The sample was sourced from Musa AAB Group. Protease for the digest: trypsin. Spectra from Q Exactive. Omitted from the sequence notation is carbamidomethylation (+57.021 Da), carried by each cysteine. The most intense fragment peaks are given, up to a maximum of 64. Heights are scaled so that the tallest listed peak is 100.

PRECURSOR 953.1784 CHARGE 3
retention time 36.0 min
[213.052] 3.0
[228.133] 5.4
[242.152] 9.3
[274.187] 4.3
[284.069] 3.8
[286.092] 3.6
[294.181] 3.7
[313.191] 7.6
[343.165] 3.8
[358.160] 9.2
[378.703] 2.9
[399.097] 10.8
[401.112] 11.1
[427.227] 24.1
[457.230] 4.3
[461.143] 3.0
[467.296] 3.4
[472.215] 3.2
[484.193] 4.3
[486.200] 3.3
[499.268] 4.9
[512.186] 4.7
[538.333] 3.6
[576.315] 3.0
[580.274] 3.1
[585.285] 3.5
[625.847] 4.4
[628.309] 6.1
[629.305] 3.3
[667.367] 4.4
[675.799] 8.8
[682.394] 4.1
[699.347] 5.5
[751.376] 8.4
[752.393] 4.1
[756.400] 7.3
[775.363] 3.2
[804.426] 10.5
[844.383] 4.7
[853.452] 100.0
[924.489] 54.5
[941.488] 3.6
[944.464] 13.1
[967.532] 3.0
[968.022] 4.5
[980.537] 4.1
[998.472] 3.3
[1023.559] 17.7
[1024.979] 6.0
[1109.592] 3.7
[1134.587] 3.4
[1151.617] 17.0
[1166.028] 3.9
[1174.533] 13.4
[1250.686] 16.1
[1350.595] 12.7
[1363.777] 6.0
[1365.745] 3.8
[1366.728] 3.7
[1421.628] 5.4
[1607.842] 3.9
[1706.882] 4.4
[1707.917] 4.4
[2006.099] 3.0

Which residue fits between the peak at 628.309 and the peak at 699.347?
The spacing of 71.038 matches alanine (A), whose residue mass is 71.037.

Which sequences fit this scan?
1. AAVAWEANKPLVIEDVQVAPPQAGEVR (0.99)

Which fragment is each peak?
853.452 y8; 924.489 y9; 427.227 y8²⁺; 1023.559 y10; 1151.617 b11; 1250.686 b12; 804.426 b15²⁺; 242.152 b3; 358.160 internal IED; 313.191 b4; 756.400 y7; 628.309 b6; 1363.777 b13; 699.347 b7; 228.133 internal VQ; 499.268 b5; 625.847 b12²⁺; 667.367 internal PLVIED; 274.187 y2; 457.230 internal VIED; 682.394 b13²⁺; 1607.842 b15; 941.488 b9; 1134.587 b11-NH3; 580.274 internal PPQAGE; 967.532 b18²⁺; 576.315 b11²⁺; 378.703 y7²⁺

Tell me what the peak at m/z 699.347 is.
m/z 699.347: b7, the first 7 residues (AAVAWEA), charge 1+.

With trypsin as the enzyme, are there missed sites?
Zero missed sites.

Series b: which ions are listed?
b3, b4, b5, b6, b7, b9, b11, b12, b13, b15 and b18.